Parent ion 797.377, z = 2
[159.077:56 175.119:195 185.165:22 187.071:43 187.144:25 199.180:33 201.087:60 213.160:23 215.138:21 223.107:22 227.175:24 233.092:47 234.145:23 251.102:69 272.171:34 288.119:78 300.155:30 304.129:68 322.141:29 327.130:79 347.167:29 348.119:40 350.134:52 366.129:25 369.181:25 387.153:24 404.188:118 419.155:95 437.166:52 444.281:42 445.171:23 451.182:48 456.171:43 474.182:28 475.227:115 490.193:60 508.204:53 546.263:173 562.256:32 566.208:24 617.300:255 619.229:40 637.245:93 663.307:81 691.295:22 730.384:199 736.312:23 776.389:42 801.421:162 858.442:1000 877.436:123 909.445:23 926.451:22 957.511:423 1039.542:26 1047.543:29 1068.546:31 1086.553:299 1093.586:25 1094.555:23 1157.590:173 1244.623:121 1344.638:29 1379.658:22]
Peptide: ADYSAEVGALAAAGGDR [0.99]
Monoisotopic mass: 1592.7431 Da
Cleavages seen: 14 of 16
From protein: Branched-chain amino acid ABC transporter, periplasmic substrate-binding protein (SPO1939, Q5LS31)
Protein positions: 208-224
Precursor neutral mass: 1592.739 Da
Stretches of unproven order: A1-D2, G15-D16
Labelled peaks:
[159.077:56[a2] 175.119:195[y1] 185.165:22[?] 187.071:43[b2] 187.144:25[?] 199.180:33[?] 201.087:60[internal-AE] 213.160:23[?] 215.138:21[?] 223.107:22[internal-YS-CO] 227.175:24[?] 233.092:47[internal-YS-H2O] 234.145:23[?] 251.102:69[internal-YS] 272.171:34[?] 288.119:78[internal-SAE] 300.155:30[internal-AEV] 304.129:68[?] 322.141:29[a3] 327.130:79[?] 347.167:29[y3] 348.119:40[internal-DYS-H2O] 350.134:52[b3] 366.129:25[internal-DYS] 369.181:25[?] 387.153:24[?] 404.188:118[y4] 419.155:95[b4-H2O] 437.166:52[b4] 444.281:42[?] 445.171:23[?] 451.182:48[internal-YSAE] 456.171:43[?] 474.182:28[?] 475.227:115[y5] 490.193:60[b5-H2O] 508.204:53[b5] 546.263:173[y6] 562.256:32[?] 566.208:24[?] 617.300:255[y7] 619.229:40[b6-H2O] 637.245:93[b6] 663.307:81[?] 691.295:22[?] 730.384:199[y8] 736.312:23[b7] 776.389:42[?] 801.421:162[y9] 858.442:1000[y10] 877.436:123[?] 909.445:23[?] 926.451:22[?] 957.511:423[y11] 1039.542:26[?] 1047.543:29[?] 1068.546:31[y12-H2O] 1086.553:299[y12] 1093.586:25[?] 1094.555:23[?] 1157.590:173[y13] 1244.623:121[y14] 1344.638:29[?] 1379.658:22[?]]
Likely interfering peptide: QAAELRQELANDGITITNTGDR, 3+, precursor 796.07. Ions: y5 562.26, y6 663.31, y7 776.39, y8 877.44, y10 1047.54

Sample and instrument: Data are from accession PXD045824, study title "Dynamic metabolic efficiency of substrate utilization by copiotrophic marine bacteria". Species listed for the study: Alteromonas macleodii and Ruegeria pomeroyi DSS-3. The sample: strain: DSS-3; material: cells; medium: acetate. Enzymatic digestion was performed using trypsin. Note that the instrument was Orbitrap Fusion.